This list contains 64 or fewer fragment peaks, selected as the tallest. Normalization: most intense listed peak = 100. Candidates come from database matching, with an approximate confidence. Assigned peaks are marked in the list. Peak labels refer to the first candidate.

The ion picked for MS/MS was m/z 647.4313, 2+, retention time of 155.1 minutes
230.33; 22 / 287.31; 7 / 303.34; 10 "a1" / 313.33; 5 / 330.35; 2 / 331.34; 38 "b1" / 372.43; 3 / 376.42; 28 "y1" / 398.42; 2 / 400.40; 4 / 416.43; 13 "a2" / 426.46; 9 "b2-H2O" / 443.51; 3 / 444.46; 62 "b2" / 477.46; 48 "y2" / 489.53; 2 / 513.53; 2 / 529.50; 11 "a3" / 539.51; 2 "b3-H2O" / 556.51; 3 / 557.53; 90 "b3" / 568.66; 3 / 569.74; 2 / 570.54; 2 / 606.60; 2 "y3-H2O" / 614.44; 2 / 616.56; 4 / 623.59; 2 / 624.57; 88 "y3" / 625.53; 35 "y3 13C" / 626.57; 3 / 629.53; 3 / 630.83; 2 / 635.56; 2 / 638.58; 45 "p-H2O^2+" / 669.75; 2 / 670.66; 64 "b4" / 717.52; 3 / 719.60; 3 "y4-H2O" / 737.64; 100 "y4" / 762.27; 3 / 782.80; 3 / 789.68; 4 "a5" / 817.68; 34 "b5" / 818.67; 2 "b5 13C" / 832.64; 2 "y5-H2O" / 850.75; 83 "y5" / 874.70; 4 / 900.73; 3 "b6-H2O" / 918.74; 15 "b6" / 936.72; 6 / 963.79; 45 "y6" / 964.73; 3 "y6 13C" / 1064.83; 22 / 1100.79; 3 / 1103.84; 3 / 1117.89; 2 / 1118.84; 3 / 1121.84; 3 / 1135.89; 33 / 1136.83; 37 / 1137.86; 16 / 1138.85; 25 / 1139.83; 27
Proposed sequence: [+229.1629]-TIILFTK[+229.1629] [very strong, 99%]
Modified residues: a TMT 6/10/11-plex tag on the N-terminus and a TMT 6/10/11-plex tag on K7
Molecular formula: C57[13C]8H110N10[15N]2O14
Monoisotopic mass: 1292.8474 Da
Share of listed intensity explained: 75%
Cleavages seen: 6 of 6
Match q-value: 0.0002
Source protein: Importin-11 (IPO11, Q9UI26)
Residues the ladder does not order: none

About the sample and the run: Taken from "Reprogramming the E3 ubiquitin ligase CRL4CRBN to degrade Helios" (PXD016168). Sample species: Homo sapiens. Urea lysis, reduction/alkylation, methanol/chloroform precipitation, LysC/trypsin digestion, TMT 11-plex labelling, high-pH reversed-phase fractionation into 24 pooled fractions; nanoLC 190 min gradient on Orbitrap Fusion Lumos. Recorded for this sample: run type: fraction series; strain: Jurkat; material: cells; health: T-cell acute lymphoblastic leukemia cell line; time: 4 hours; tmt channels: vehicle (DMSO) x3, ALV1 1 µM, ALV2 1 µM; fraction: 18. Digestion enzyme: trypsin. Instrument used: Orbitrap Fusion Lumos. Fragmentation used: CID. Expect fragment mass errors of up to 0.5 m/z.